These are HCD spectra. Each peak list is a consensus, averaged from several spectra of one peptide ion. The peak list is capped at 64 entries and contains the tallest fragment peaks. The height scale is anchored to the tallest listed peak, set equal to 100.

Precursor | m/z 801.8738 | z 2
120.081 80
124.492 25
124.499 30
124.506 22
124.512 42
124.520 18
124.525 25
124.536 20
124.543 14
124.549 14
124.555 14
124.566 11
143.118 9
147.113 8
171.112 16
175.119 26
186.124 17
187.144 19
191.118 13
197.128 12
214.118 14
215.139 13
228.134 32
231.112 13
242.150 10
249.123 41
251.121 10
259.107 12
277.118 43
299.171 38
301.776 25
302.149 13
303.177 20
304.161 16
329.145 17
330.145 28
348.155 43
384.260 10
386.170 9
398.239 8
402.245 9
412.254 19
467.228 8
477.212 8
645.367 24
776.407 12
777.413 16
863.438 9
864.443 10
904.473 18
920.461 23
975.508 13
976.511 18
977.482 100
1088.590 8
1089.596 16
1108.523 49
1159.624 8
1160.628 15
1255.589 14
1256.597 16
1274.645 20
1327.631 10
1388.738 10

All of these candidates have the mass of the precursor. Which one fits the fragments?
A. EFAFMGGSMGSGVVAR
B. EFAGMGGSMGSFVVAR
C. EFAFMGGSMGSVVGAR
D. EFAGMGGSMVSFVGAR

The answer is C. Count the b and y ions that match: 10 for A, 4 for B, 12 for C and 6 for D.

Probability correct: 99%
Fragment assignments:
- y1, 175.119
- y3, 303.177
- y4, 402.245
- y7, 645.367
- y8, 776.407
- y9, 863.438
- y10, 920.461
- y11, 977.482
- y12, 1108.523
- y13, 1255.589
- b2, 277.118
- b3, 348.155
- b2-H2O, 259.107
- b3-H2O, 330.145
- b4-H2O, 477.212
- a2, 249.123
- internal VGA, 228.134
- imm(F), 120.081
- y13+i, 1256.597